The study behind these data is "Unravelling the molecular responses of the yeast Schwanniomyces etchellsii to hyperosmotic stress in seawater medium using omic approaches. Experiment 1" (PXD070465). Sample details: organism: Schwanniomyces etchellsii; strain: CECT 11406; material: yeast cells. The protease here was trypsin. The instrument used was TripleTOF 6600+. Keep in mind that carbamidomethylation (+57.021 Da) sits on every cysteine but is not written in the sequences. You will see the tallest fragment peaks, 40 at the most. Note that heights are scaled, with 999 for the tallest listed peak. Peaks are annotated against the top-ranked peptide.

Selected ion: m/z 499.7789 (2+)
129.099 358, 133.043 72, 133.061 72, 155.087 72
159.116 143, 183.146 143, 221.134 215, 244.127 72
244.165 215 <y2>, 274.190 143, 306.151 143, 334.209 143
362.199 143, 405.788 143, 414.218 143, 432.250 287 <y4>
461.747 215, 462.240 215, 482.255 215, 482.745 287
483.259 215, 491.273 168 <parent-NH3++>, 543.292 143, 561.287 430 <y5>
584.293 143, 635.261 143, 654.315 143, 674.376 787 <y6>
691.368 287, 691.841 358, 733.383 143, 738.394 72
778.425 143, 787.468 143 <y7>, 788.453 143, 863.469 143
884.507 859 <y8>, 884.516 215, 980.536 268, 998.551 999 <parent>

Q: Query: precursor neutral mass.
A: The m/z less the proton mass (1.00728), all multiplied by 2, is 997.543 Da.

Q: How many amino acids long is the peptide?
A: It has 9 residues.

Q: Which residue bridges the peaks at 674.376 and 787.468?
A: The residue mass of leucine or isoleucine (L/I) is 113.084, which matches the gap of 113.092.

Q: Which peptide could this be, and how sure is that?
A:
- NPLIESTPK, 99%

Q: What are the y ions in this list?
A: y2, y4, y5, y6, y7 and y8.

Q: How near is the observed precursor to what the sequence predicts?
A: A theoretical m/z of 499.7795 puts the error at -1.2 ppm.

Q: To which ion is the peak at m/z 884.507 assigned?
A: m/z 884.507, ion y8, the last 8 residues (PLIESTPK), charge 1+.

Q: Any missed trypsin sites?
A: No site was missed.